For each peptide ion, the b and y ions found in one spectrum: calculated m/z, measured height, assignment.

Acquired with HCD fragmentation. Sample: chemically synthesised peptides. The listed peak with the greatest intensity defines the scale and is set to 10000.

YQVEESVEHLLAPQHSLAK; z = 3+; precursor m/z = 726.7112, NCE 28
147.113/100 [y1];218.150/100 [y2];292.129/6699 [b2];390.722/500 [y7++];391.198/1000 [b3];418.266/300 [y4]
520.240/100 [b4];551.246/200 [b9++];607.788/200 [b10++];607.854/400 [y11++];672.375/400 [y12++];721.909/200 [y13++]
765.425/1000 [y14++];780.436/2400 [y7];829.947/1400 [y15++];851.473/1500 [y8];894.468/3799 [y16++];924.450/200 [b16++]
944.002/10000 [y17++];964.557/1200 [y9];1008.031/500 [y18++];1077.641/400 [y10];1214.700/300 [y11];1343.743/100 [y12]

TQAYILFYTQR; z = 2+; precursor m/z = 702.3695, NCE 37
175.119/1700 [y1];230.114/10000 [b2];301.151/5601 [b3];303.178/600 [y2];404.225/1000 [y3];464.214/600 [b4]
567.289/1899 [y4];577.298/200 [b5];714.357/4199 [y5];827.441/6802 [y6];940.525/4800 [y7];1103.588/3701 [y8]
1174.625/6499 [y9]

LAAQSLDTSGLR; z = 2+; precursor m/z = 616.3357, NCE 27
175.119/400 [y1];185.128/4600 [b2];256.166/1600 [b3];345.224/500 [y3];384.224/1100 [b4];432.257/800 [y4]
471.256/800 [b5];488.757/1100 [y9++];524.275/1300 [y10++];533.304/1899 [y5];559.794/400 [y11++];584.340/200 [b6]
648.331/4199 [y6];699.367/200 [b7];761.415/3301 [y7];848.447/10000 [y8];976.506/2400 [y9];1047.543/3201 [y10]
1118.580/900 [y11]

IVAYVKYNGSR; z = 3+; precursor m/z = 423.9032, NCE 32
175.119/1500 [y1];213.160/2400 [b2];262.151/100 [y2];284.197/200 [b3];319.172/800 [y3];362.690/3601 [y6++]
412.225/2400 [y7++];433.215/2600 [y4];493.756/2000 [y8++];529.275/3701 [y9++];578.809/700 [y10++];596.279/10000 [y5]
724.374/8501 [y6];823.442/3999 [y7];986.505/700 [y8];1057.542/100 [y9]

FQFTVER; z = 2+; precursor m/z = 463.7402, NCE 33
175.119/3401 [y1];276.134/2200 [b2];304.162/700 [y2];403.230/800 [y3];504.278/2600 [y4];651.346/10000 [y5]
779.405/1100 [y6]

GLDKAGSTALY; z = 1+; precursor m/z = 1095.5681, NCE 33
171.113/1000 [b2];286.140/1400 [b3];295.165/300 [y2];414.235/2300 [b4];485.272/10000 [b5];542.293/4500 [b6]
629.325/4299 [b7];682.341/600 [y7];730.373/2600 [b8];801.410/5200 [b9];810.436/1899 [y8];914.494/6001 [b10]
925.463/900 [y9]

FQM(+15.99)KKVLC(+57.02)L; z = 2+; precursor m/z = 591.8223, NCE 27
276.134/7461 [b2];292.133/10000 [y2];405.217/1746 [y3];423.170/1587 [b3];454.259/2698 [y7++];518.288/1428 [y8++]
526.275/6348 [b8++];632.380/2063 [y5];760.475/2063 [y6];778.428/2380 [b6];891.512/5874 [b7];907.510/7617 [y7]

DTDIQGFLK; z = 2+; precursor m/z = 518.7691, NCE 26
147.113/1100 [y1];217.082/3301 [b2];260.197/900 [y2];332.109/3501 [b3];353.218/200 [y6++];407.265/300 [y3]
445.193/700 [b4];461.256/400 [y8++];464.287/3201 [y4];592.345/4900 [y5];705.429/3601 [y6];777.341/200 [b7]
820.456/10000 [y7]

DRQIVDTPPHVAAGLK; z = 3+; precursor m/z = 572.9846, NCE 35
147.113/10000 [y1];159.113/300 [y3++];230.150/500 [y5++];260.197/2300 [y2];272.135/500 [b2];306.677/300 [b5++]
317.218/800 [y3];348.214/1700 [y7++];364.190/400 [b6++];388.255/600 [y4];396.740/2600 [y8++];400.194/600 [b3]
414.714/800 [b7++];445.266/5601 [y9++];459.293/1500 [y5];463.241/600 [b8++];495.790/1400 [y10++];511.767/300 [b9++]
513.278/2000 [b4];553.304/400 [y11++];580.296/2700 [b10++];612.346/1899 [b5];629.831/1300 [b11++];665.349/1400 [b12++]
695.420/1899 [y7];700.868/800 [b13++];727.373/6602 [b6];729.378/1500 [b14++];792.473/3999 [y8];801.460/500 [y15++]
828.421/3601 [b7]

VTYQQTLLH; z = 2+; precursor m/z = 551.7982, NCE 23
156.077/2000 [y1];201.123/5098 [b2];269.161/800 [y2];364.187/200 [b3];370.208/600 [y6++];382.245/800 [y3]
451.740/9702 [y7++];483.293/2000 [y4];492.245/900 [b4];502.264/3501 [y8++];611.351/3999 [y5];620.304/600 [b5]
739.410/3899 [y6];834.436/200 [b7];902.473/10000 [y7];947.520/300 [b8];1003.521/2600 [y8]

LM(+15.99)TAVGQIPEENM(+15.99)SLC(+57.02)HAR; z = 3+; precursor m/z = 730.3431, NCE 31
175.119/900 [y1];246.156/600 [y2];261.127/3201 [b2];328.668/100 [y5++];362.174/1600 [b3];383.215/900 [y3]
433.212/1200 [b4];445.702/100 [y7++];502.724/300 [y8++];532.280/400 [b5];543.246/1300 [y4];567.245/500 [y9++]
589.301/200 [b6];631.766/200 [y10++];656.330/500 [y5];680.293/10000 [y11++];717.360/600 [b7];736.835/1500 [y12++]
743.362/900 [y6];800.864/100 [y13++];829.375/1600 [y14++];878.909/1000 [y15++];890.397/400 [y7];914.427/400 [y16++]
964.951/1100 [y17++];1004.440/700 [y8];1038.469/200 [y18++];1133.483/600 [y9];1262.525/300 [y10];1359.578/5098 [y11]
1472.662/200 [y12];1657.742/100 [y14]

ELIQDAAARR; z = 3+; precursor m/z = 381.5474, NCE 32
175.119/3899 [y1];201.632/200 [y3++];237.151/700 [y4++];243.134/500 [b2];272.669/8999 [y5++];330.183/3999 [y6++]
331.220/100 [y2];394.212/10000 [y7++];402.257/300 [y3];450.754/6899 [y8++];473.294/500 [y4];507.296/600 [y9++]
544.331/700 [y5];659.358/900 [y6];787.417/300 [y7]